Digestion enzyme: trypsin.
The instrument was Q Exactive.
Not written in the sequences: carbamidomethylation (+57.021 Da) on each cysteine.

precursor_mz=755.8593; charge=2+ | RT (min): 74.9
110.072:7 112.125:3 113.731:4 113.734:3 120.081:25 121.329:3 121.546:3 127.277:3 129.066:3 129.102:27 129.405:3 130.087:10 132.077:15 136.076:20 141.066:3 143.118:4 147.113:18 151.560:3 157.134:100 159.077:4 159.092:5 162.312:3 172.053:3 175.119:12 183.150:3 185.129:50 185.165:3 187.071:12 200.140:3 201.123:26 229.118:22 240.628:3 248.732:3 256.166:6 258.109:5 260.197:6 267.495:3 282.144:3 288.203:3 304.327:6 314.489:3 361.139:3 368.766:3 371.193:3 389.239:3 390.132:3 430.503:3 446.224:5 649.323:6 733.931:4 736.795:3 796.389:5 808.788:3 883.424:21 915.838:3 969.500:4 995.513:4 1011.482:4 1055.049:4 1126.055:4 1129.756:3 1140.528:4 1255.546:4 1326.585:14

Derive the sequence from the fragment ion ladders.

Precursor at m/z 755.8593 and 2+, hence neutral mass 1509.704 Da.

y ions, from the C-terminus, starting at water plus a proton (19.018):
y1 147.113: +128.095 = K
y2 260.197: +113.084 = L/I
y3 389.239: +129.042 = E
y5 649.323: +260.084 = a gap that could be E + M
y6 796.389: +147.066 = F
y7 883.424: +87.035 = S
y8 1011.482: +128.058 = Q
y9 1140.528: +129.046 = E
y10 1255.546: +115.018 = D
y11 1326.585: +71.039 = A
The last y ion falls 184.13 short of MH+, which corresponds to a gap that could be A + L/I

b ions in order from the N-terminus, measured from a proton (1.007):
b2 185.129: +184.122 = a gap that could be A + L/I
b3 256.166: +71.037 = A
b4 371.193: +115.027 = D

The steps fix [184.122 Da]ADEQSF[260.084 Da]ELK, where a mass stands for residues that they leave open. Mass does not tell L from I, so L stands for either.

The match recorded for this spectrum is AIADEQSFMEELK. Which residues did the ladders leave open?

- AI: calculated 184.121, observed 184.122
- ME: calculated 260.083, observed 260.084
The peptide's calculated mass is 1509.702 Da.

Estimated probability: 99%
Interpreted peaks:
* 147.113 = y1
* 260.197 = y2
* 389.239 = y3
* 649.323 = y5
* 796.389 = y6
* 883.424 = y7
* 1011.482 = y8
* 1140.528 = y9
* 1255.546 = y10
* 1326.585 = y11
* 185.129 = b2
* 256.166 = b3
* 371.193 = b4
* 129.102 = y1-H2O
* 130.087 = y1-NH3
* 157.134 = a2
* 159.077 = internal AD-CO
* 187.071 = internal AD
* 258.109 = internal EQ
* 390.132 = internal MEE
* 120.081 = F immonium